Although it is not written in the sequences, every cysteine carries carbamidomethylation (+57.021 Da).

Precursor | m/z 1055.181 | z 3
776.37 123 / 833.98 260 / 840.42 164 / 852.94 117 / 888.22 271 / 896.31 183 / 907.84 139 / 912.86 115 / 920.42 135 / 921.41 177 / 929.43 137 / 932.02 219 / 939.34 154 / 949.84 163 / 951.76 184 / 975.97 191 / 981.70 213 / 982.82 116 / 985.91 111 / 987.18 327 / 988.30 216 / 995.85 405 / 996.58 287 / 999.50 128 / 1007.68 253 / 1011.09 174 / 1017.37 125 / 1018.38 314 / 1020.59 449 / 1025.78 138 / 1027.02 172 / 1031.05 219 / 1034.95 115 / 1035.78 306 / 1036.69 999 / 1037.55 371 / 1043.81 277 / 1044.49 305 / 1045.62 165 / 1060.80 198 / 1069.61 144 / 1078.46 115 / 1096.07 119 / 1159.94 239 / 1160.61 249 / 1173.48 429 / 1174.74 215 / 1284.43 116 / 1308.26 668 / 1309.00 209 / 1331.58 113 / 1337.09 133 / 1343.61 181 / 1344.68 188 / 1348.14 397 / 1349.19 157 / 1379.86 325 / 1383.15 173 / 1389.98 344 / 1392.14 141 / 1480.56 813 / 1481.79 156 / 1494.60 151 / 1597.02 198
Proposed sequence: SPDVAPQSKPEAPAASVAASEEPTPTVAASDVS
Confidence in the match: fairly confident
Modifications: none; Formula: C134H215N35O53; Share of listed intensity explained: 34%; Bonds covered: 10 of 32; Organism: Ceratopteris richardii; Residues the ladder does not order: S1-V4, P6-P10, E11-A19, S20-E21, P23-T24, P25-V27, A29-D31, V32-S33
What each peak is:
776.37 123 "unassigned" / 833.98 260 "unassigned" / 840.42 164 "unassigned" / 852.94 117 "unassigned" / 888.22 271 "b19^2" / 896.31 183 "unassigned" / 907.84 139 "unassigned" / 912.86 115 "unassigned" / 920.42 135 "unassigned" / 921.41 177 "unassigned" / 929.43 137 "unassigned" / 932.02 219 "unassigned" / 939.34 154 "unassigned" / 949.84 163 "unassigned" / 951.76 184 "unassigned" / 975.97 191 "unassigned" / 981.70 213 "unassigned" / 982.82 116 "unassigned" / 985.91 111 "unassigned" / 987.18 327 "b21-H2O^2" / 988.30 216 "unassigned" / 995.85 405 "b21^2" / 996.58 287 "unassigned" / 999.50 128 "unassigned" / 1007.68 253 "b10" / 1011.09 174 "unassigned" / 1017.37 125 "unassigned" / 1018.38 314 "unassigned" / 1020.59 449 "unassigned" / 1025.78 138 "unassigned" / 1027.02 172 "unassigned" / 1031.05 219 "unassigned" / 1034.95 115 "unassigned" / 1035.78 306 "unassigned" / 1036.69 999 "unassigned" / 1037.55 371 "unassigned" / 1043.81 277 "unassigned" / 1044.49 305 "y11" / 1045.62 165 "y11 13C" / 1060.80 198 "b22^2" / 1069.61 144 "unassigned" / 1078.46 115 "unassigned" / 1096.07 119 "unassigned" / 1159.94 239 "b24^2" / 1160.61 249 "unassigned" / 1173.48 429 "y12" / 1174.74 215 "unassigned" / 1284.43 116 "unassigned" / 1308.26 668 "b27^2" / 1309.00 209 "unassigned" / 1331.58 113 "unassigned" / 1337.09 133 "unassigned" / 1343.61 181 "b28^2" / 1344.68 188 "unassigned" / 1348.14 397 "y28^2" / 1349.19 157 "unassigned" / 1379.86 325 "unassigned" / 1383.15 173 "y29^2" / 1389.98 344 "y14" / 1392.14 141 "unassigned" / 1480.56 813 "b31^2" / 1481.79 156 "unassigned" / 1494.60 151 "unassigned" / 1597.02 198 "unassigned"

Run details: The sample under study is from Ceratopteris richardii. Proteins were subjected to digestion with trypsin. MS used: Orbitrap Fusion. Fragments were measured at unit resolution, so match them within 0.5 m/z.